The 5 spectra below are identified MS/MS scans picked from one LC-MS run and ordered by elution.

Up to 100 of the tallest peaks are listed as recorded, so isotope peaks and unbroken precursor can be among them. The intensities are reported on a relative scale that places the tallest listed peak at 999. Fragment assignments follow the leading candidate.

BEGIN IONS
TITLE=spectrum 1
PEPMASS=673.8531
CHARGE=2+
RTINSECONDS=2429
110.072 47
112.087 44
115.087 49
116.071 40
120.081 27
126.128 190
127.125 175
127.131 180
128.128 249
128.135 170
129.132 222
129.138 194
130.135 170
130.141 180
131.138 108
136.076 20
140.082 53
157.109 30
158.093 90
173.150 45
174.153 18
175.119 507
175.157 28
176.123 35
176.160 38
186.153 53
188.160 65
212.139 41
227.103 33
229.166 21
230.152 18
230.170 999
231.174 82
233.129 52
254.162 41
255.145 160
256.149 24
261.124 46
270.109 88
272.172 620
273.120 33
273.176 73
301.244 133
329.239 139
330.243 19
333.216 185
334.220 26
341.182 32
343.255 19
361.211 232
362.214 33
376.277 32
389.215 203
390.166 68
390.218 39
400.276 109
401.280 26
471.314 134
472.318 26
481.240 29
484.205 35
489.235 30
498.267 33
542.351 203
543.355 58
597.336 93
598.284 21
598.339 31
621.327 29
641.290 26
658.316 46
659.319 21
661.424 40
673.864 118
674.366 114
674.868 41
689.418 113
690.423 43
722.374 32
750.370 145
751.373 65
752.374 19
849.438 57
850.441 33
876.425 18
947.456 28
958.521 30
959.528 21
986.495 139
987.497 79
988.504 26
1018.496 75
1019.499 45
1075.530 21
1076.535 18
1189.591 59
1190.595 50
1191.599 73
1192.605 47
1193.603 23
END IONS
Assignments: 175.119 y1+, 272.172 y2+, 498.267 y4+, 597.336 y5+, 986.495 y8+, 361.211 b1+, 621.327 b3+, 750.370 b4+, 849.438 b5+, 1075.530 b7+, 157.109 y1-H2O+, 158.093 y1-NH3+, 254.162 y2-H2O+, 255.145 y2-NH3+, 481.240 y4-NH3+, 333.216 a1+, 722.374 a4+, 390.166 internal PYE, 489.235 internal PYEV, 112.087 immonium R-NH3, 136.076 immonium Y, 230.170 intact tag, 126.128 tag reporter, 127.125 tag reporter, 127.131 tag reporter, 128.128 tag reporter, 128.135 tag reporter, 129.132 tag reporter, 129.138 tag reporter, 130.135 tag reporter, 130.141 tag reporter, 131.138 tag reporter, 176.123 y1+ 13C, 231.174 intact tag 13C, 256.149 y2-NH3+ 13C, 273.176 y2+ 13C, 334.220 a1+ 13C, 362.214 b1+ 13C, 598.339 y5+ 13C, 751.373 b4+ 13C, 752.374 b4+ 13C2, 850.441 b5+ 13C, 987.497 y8+ 13C, 988.504 y8+ 13C2, 1076.535 b7+ 13C
ID: (tmt)-MPYEVPEPR - 99%
Precursor mass error: +1.0 ppm
Explained intensity: 66%
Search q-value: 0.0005
Protein match: Titin (Ttn, A2ASS6)
Observed mass: 1345.692 Da
Another precursor seems to contribute: (tmt)-VAAAFPGDVDR [z=2] - 389.215 y3+, 400.276 b2+, 471.314 b3+, 542.351 b4+, 658.316 y6+, 689.418 b5+, 876.425 y8+, 947.456 y9+, 958.521 b8+, 1018.496 y10+

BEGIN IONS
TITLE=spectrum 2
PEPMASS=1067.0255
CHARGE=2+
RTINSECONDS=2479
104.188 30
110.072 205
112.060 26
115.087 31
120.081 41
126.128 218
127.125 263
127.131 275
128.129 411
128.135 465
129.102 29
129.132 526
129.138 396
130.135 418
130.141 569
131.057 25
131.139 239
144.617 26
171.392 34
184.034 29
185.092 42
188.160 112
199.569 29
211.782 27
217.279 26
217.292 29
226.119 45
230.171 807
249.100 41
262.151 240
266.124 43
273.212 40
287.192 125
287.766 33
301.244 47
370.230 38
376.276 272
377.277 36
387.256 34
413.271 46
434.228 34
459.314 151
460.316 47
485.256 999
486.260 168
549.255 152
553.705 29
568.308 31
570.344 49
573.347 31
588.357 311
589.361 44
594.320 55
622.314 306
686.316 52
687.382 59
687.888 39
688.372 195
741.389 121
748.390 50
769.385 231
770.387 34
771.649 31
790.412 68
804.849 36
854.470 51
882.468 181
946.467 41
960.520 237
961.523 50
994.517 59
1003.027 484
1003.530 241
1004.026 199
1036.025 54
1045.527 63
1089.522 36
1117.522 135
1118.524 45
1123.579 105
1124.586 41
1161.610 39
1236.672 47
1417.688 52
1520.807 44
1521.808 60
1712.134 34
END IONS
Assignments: 376.276 y1+, 287.192 b1+, 434.228 b2+, 549.255 b3+, 686.316 b4+, 946.467 b6+, 459.314 y2-CH4SO+, 588.357 y3-CH4SO+, 790.412 y5-CH4SO+, 960.520 y7-CH4SO+, 1123.579 y8-CH4SO+, 1236.672 y9-CH4SO+, 1520.807 y11-CH4SO+, 370.230 b2-CH4SO+, 485.256 b3-CH4SO+, 622.314 b4-CH4SO+, 769.385 b5-CH4SO+, 882.468 b6-CH4SO+, 1045.527 b7-CH4SO+, 1417.688 b11-CH4SO+, 110.072 immonium H, 120.081 immonium F, 230.171 intact tag, 126.128 tag reporter, 127.125 tag reporter, 127.131 tag reporter, 128.129 tag reporter, 128.135 tag reporter, 129.132 tag reporter, 129.138 tag reporter, 130.135 tag reporter, 130.141 tag reporter, 131.139 tag reporter, 377.277 y1+ 13C, 460.316 y2-CH4SO+ 13C, 486.260 b3-CH4SO+ 13C, 589.361 y3-CH4SO+ 13C, 770.387 b5-CH4SO+ 13C, 961.523 y7-CH4SO+ 13C, 1124.586 y8-CH4SO+ 13C, 1521.808 y11-CH4SO+ 13C
ID: (tmt)-GM(ox)DHFLYGLSDEM(ox)K(tmt) - 90%
Precursor mass error: +1.9 ppm
Explained intensity: 74%
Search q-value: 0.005
Protein match: Presequence protease, mitochondrial (Pitrm1, Q8K411)
Observed mass: 2132.036 Da

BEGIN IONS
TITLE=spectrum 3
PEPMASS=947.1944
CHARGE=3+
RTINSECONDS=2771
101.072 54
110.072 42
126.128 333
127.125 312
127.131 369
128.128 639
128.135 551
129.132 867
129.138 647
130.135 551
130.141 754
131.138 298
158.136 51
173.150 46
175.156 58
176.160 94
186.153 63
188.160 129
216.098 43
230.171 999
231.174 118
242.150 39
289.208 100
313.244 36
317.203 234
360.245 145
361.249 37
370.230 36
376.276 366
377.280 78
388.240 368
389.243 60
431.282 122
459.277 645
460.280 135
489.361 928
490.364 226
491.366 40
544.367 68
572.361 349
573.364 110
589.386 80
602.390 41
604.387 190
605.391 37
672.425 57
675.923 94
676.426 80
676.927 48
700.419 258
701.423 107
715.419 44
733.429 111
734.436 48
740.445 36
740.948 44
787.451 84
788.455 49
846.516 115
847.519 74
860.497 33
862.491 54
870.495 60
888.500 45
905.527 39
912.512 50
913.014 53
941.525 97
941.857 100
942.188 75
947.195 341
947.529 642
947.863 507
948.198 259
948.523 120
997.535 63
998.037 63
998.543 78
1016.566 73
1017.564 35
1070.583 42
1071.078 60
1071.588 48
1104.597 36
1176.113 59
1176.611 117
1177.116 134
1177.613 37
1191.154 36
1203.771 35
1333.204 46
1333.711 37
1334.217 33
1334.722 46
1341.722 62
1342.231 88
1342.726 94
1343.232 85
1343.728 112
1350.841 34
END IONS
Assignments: 376.276 y1+, 489.361 y2+, 604.387 y3+, 733.429 y4+, 846.516 y5+, 1203.771 y6+, 602.390 y6++, 1350.841 y7+, 675.923 y7++, 740.445 y8++, 912.512 y11++, 1070.583 y14++, 1191.154 y16++, 317.203 b1+, 388.240 b2+, 459.277 b3+, 572.361 b4+, 700.419 b5+, 787.451 b6+, 888.500 b7+, 1016.566 b8+, 997.535 b14++, 1176.113 b17++, 715.419 y4-H2O+, 370.230 b2-H2O+, 870.495 b7-H2O+, 289.208 a1+, 360.245 a2+, 431.282 a3+, 544.367 a4+, 672.425 a5+, 941.525 parent-NH3+++, 947.195 parent+++, 216.098 internal QS, 242.150 internal LQ, 101.072 immonium Q, 230.171 intact tag, 126.128 tag reporter, 127.125 tag reporter, 127.131 tag reporter, 128.128 tag reporter, 128.135 tag reporter, 129.132 tag reporter, 129.138 tag reporter, 130.135 tag reporter, 130.141 tag reporter, 131.138 tag reporter, 231.174 intact tag 13C, 361.249 a2+ 13C, 377.280 y1+ 13C, 389.243 b2+ 13C, 460.280 b3+ 13C, 490.364 y2+ 13C, 491.366 y2+ 13C2, 573.364 b4+ 13C, 605.391 y3+ 13C, 676.426 y7++ 13C, 676.927 y7++ 13C2, 701.423 b5+ 13C, 734.436 y4+ 13C, 740.948 y8++ 13C, 788.455 b6+ 13C, 847.519 y5+ 13C, 913.014 y11++ 13C, 941.857 parent-NH3+++ 13C, 942.188 parent-NH3+++ 13C2, 947.529 parent+++ 13C, 947.863 parent+++ 13C2, 948.198 parent+++ 13C3, 998.037 b14++ 13C, 998.543 b14++ 13C2, 1017.564 b8+ 13C, 1071.078 y14++ 13C, 1071.588 y14++ 13C2, 1176.611 b17++ 13C, 1177.116 b17++ 13C2, 1177.613 b17++ 13C3
ID: (tmt)-SAALQSTQSQEEFK(tmt)LEDLK(tmt) - 99%
Precursor mass error: +1.1 ppm
Explained intensity: 91%
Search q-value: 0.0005
Protein match: Axin interactor, dorsalization-associated protein (Aida, Q8C4Q6)
Observed mass: 2838.561 Da

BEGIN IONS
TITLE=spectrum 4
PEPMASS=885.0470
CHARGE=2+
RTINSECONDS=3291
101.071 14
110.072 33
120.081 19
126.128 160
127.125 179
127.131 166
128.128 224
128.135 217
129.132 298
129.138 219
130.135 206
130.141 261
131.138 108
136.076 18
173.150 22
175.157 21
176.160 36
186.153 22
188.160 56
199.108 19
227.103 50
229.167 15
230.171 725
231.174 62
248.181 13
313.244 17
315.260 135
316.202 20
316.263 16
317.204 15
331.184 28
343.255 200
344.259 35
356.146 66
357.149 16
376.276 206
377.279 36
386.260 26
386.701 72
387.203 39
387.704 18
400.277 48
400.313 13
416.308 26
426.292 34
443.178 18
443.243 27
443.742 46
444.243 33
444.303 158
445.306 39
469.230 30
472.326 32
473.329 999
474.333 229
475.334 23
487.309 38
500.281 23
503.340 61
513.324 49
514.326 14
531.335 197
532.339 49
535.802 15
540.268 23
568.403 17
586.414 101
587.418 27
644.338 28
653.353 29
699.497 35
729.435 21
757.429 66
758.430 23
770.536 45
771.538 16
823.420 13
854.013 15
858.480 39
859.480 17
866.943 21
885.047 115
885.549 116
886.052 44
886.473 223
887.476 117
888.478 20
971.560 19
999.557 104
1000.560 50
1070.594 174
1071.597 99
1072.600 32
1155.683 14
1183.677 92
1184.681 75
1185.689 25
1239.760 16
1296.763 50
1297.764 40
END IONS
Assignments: 376.276 y1+, 473.329 y2+, 586.414 y3+, 699.497 y4+, 770.536 y5+, 343.255 b1+, 444.303 b2+, 531.335 b3+, 757.429 b5+, 999.557 b7+, 1070.594 b8+, 1183.677 b9+, 1296.763 b10+, 568.403 y3-H2O+, 426.292 b2-H2O+, 513.324 b3-H2O+, 315.260 a1+, 416.308 a2+, 503.340 a3+, 729.435 a5+, 971.560 a7+, 1155.683 a9+, 885.047 parent++, 199.108 internal PE-CO, 227.103 internal PE, 356.146 internal PEE, 443.178 internal SPEE, 469.230 internal PEEI, 540.268 internal PEEIA, 653.353 internal PEEIAL, 230.171 intact tag, 126.128 tag reporter, 127.125 tag reporter, 127.131 tag reporter, 128.128 tag reporter, 128.135 tag reporter, 129.132 tag reporter, 129.138 tag reporter, 130.135 tag reporter, 130.141 tag reporter, 131.138 tag reporter, 231.174 intact tag 13C, 316.263 a1+ 13C, 344.259 b1+ 13C, 357.149 internal PEE 13C, 377.279 y1+ 13C, 445.306 b2+ 13C, 474.333 y2+ 13C, 475.334 y2+ 13C2, 514.326 b3-H2O+ 13C, 532.339 b3+ 13C, 587.418 y3+ 13C, 758.430 b5+ 13C, 771.538 y5+ 13C, 885.549 parent++ 13C, 886.052 parent++ 13C2, 1000.560 b7+ 13C, 1071.597 b8+ 13C, 1072.600 b8+ 13C2, 1184.681 b9+ 13C, 1185.689 b9+ 13C2, 1297.764 b10+ 13C
ID: (tmt)-LTSPEEIALLPK(tmt) - 99%
Precursor mass error: +2.4 ppm
Explained intensity: 84%
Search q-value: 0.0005
Protein match: 5-formyltetrahydrofolate cyclo-ligase (Mthfsl, L7N466)
Observed mass: 1768.079 Da

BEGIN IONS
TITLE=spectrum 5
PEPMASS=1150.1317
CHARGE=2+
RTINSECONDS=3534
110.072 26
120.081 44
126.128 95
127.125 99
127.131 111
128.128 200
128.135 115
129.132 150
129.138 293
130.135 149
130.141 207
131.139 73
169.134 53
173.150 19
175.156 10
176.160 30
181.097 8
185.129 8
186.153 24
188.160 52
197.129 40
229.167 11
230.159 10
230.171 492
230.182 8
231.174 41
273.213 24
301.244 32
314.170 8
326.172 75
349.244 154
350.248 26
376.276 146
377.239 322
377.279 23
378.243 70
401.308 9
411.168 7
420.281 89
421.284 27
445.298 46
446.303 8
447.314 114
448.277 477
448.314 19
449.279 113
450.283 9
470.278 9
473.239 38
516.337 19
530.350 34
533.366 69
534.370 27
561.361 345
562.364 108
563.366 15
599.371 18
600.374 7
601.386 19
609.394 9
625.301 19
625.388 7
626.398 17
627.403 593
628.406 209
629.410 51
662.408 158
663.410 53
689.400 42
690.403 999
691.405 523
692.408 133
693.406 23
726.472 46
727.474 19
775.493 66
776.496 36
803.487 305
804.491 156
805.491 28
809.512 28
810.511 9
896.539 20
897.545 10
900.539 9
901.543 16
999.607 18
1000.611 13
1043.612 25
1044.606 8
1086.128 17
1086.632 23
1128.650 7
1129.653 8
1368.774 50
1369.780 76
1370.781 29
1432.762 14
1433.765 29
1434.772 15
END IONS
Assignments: 376.276 y1+, 447.314 y2+, 377.239 b1+, 448.277 b2+, 561.361 b3+, 690.403 b4+, 803.487 b5+, 900.539 b6+, 999.607 b7+, 1128.650 b8+, 530.350 y3-CH4SO+, 627.403 y4-CH4SO+, 726.472 y5-CH4SO+, 349.244 a1+, 420.281 a2+, 533.366 a3+, 662.408 a4+, 775.493 a5+, 169.134 internal PV-CO, 185.129 internal AL, 197.129 internal PV, 314.170 internal ALE, 326.172 internal PVE, 473.239 internal PVEF, 120.081 immonium F, 230.171 intact tag, 126.128 tag reporter, 127.125 tag reporter, 127.131 tag reporter, 128.128 tag reporter, 128.135 tag reporter, 129.132 tag reporter, 129.138 tag reporter, 130.135 tag reporter, 130.141 tag reporter, 131.139 tag reporter, 231.174 intact tag 13C, 350.248 a1+ 13C, 377.279 y1+ 13C, 378.243 b1+ 13C, 421.284 a2+ 13C, 448.314 y2+ 13C, 449.279 b2+ 13C, 450.283 b2+ 13C2, 534.370 a3+ 13C, 562.364 b3+ 13C, 563.366 b3+ 13C2, 628.406 y4-CH4SO+ 13C, 629.410 y4-CH4SO+ 13C2, 663.410 a4+ 13C, 691.405 b4+ 13C, 692.408 b4+ 13C2, 693.406 b4+ 13C3, 727.474 y5-CH4SO+ 13C, 776.496 a5+ 13C, 804.491 b5+ 13C, 805.491 b5+ 13C2, 1000.611 b7+ 13C, 1129.653 b8+ 13C
ID: (tmt)-FALEIPVEFSM(ox)VPM(ox)AK(tmt) - 99%
Precursor mass error: +3.4 ppm
Explained intensity: 90%
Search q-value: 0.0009
Protein match: Murinoglobulin-1 (Mug1, P28665)
Observed mass: 2298.249 Da

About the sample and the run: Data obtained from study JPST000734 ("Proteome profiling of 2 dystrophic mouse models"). The sample originates from Mus musculus. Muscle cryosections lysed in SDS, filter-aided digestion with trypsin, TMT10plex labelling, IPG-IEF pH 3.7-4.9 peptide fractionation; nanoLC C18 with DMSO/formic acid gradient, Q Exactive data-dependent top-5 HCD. Recorded for this sample: strain: C57BL/6 background; material: tibialis anterior muscle; health: mixed: healthy and Duchenne muscular dystrophy models; multiplexed genotypes: wild type, mdx, mdx52 (3 mice each); fraction: IEF fraction 49. The digestion used trypsin. For these measurements the instrument was Q Exactive and fragmentation was done by HCD.